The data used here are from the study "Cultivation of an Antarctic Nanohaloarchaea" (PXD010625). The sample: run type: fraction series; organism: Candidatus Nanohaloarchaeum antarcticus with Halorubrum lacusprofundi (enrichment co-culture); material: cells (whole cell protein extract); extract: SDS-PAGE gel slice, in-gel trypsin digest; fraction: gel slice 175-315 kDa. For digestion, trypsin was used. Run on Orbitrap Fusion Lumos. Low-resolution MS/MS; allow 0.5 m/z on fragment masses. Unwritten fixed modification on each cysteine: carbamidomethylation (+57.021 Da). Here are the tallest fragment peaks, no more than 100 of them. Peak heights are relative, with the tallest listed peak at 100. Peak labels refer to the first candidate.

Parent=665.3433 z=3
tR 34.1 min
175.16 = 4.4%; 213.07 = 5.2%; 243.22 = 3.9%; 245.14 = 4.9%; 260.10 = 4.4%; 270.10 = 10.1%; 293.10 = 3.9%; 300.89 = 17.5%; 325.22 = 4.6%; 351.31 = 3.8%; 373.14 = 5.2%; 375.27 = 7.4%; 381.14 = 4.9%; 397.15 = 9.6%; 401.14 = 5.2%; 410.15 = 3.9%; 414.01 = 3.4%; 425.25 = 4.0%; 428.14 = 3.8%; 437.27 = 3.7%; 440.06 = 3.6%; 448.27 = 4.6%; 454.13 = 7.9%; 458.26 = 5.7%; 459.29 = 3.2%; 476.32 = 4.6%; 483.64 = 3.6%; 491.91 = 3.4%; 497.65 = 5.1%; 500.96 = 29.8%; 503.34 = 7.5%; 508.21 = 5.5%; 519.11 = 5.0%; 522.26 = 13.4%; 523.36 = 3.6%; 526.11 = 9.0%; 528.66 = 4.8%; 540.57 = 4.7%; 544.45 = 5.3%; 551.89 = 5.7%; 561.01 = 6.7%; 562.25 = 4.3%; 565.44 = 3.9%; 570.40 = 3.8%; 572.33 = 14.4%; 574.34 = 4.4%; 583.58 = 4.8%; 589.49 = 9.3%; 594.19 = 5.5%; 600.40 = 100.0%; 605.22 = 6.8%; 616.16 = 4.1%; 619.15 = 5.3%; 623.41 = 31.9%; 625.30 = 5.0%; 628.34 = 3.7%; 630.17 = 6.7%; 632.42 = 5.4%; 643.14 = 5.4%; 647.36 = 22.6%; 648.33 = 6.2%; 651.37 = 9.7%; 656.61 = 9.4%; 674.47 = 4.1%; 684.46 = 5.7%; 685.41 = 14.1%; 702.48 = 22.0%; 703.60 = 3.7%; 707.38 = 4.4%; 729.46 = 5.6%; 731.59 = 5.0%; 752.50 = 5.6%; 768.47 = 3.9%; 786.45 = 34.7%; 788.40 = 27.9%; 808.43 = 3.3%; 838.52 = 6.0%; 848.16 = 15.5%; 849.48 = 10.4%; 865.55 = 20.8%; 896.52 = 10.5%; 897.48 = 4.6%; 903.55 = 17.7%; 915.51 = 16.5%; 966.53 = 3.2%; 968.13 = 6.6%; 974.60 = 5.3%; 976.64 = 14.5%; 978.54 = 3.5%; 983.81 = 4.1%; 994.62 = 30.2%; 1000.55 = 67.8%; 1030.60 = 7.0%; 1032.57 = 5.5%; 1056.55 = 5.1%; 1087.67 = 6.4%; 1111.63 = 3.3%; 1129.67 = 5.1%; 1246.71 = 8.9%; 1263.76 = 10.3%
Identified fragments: 175.16 [y1 +R] | 503.34 [y5] | 600.40 [y6 +P] | 300.89 [y6^2] | 731.59 [y7 +M] | 788.40 [y8 +G] | 903.55 [y9 +D] | 1000.55 [y10 +P] | 500.96 [y10^2] | 1129.67 [y11 +E] | 565.44 [y11^2] | 476.32 [b4] | 589.49 [b5 +L] | 702.48 [b6 +L] | 865.55 [b7 +Y] | 994.62 [b8 +E] | 1263.76 [b11 +PDG] | 632.42 [b11^2] | 458.26 [b4-18] | 572.33 [b5-17] | 684.46 [b6-18] | 685.41 [b6-17] | 976.64 [b8-18]
Candidate peptides:
* QHPILLYEPDGMPGTLGR [0.99]
PTMs: none
Precursor mass error: -0.5 ppm
Share of listed intensity explained: 46%
Bond coverage: 11 of 17
Measured neutral mass: 1993.008 Da